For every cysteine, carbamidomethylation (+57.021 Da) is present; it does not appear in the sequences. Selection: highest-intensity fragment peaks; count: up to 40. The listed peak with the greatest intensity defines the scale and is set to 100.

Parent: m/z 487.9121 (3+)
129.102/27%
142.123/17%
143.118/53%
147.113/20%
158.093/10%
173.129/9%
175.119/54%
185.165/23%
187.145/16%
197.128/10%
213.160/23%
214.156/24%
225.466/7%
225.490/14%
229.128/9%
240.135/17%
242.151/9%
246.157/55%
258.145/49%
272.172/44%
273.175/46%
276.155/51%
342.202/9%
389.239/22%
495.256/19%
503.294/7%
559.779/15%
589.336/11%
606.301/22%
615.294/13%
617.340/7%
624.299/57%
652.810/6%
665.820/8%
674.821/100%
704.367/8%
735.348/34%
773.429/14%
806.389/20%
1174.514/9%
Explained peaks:
y1-NH3 158.093
y1 175.119
a2 187.145
b2-H2O 197.128
y8++ 495.256
y9++ 559.779
y5 589.336
y10-H2O++ 615.294
y10++ 624.299
y11-H2O++ 665.820
y11++ 674.821
y6 704.367
Possible sequences: {"ITEEERDATLER": "high"}
Mods: none
Theoretical neutral mass: 1460.7107 Da
Intensity explained: 33%
Residues whose order the peaks leave open: E5-R6, A8-E11

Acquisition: The biological material was derived from Streptomyces peucetius subsp. caesius. The enzyme used for digestion was trypsin. Acquisition details: instrument Q Exactive HF, fragmentation HCD.